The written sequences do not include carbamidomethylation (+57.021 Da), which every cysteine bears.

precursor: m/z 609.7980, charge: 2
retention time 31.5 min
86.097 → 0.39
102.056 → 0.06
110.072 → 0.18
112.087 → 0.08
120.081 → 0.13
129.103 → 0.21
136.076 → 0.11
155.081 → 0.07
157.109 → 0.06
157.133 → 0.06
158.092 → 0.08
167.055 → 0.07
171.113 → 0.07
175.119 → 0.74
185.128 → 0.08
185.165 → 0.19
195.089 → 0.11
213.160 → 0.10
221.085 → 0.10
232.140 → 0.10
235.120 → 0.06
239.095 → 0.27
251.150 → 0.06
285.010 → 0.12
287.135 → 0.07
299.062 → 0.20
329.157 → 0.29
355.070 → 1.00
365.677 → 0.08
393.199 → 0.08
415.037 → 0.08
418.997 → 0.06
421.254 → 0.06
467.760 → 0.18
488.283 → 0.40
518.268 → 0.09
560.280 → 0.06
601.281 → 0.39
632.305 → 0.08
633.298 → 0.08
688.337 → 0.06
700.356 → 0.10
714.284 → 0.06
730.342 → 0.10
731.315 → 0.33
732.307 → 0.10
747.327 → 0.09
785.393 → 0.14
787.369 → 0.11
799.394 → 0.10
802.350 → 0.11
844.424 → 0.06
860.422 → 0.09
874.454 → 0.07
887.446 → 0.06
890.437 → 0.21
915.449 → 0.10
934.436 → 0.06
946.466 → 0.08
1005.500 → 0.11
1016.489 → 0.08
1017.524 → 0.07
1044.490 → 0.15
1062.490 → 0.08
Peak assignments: 175.119 -> y1+ +R, 488.283 -> y4+ +AIE, 890.437 -> y7+ +WTD, 1062.490 -> y9+ +GD, 329.157 -> b3+ +RGD, 731.315 -> b6+ +WTD, 802.350 -> b7+ +A, 1044.490 -> b9+ +IE, 157.109 -> y1-H2O+, 158.092 -> y1-NH3+, 287.135 -> y2-NH3+, 714.284 -> b6-NH3+, 1016.489 -> a9+, 601.281 -> precursor-NH3++, 86.097 -> immonium L/I, 102.056 -> immonium E, 112.087 -> immonium R-NH3
Leading candidate: RGDWTDAIER, 0.99
Calculated monoisotopic mass: 1217.5789 Da
Intensity explained: 39%
Backbone bonds with an ion: 5 of 9
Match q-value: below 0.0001
From protein: Glutamate synthase, small subunit, nucleotide-binding, 4Fe-4S protein (gltD, Q0RFY4)
Measured neutral mass: 1217.581 Da
Probably mixed in: LATFGPDGAGASR/2 at m/z 610.31, with 185.128 -> b2+, 518.268 -> y6+, 633.298 -> y7+, 787.369 -> y9+, 934.436 -> y10+

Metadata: Origin (species): Frankia alni ACN14a. Sample conditions: strain: ACN14a. The proteins were cleaved with trypsin. Mass spectrometer: Q Exactive.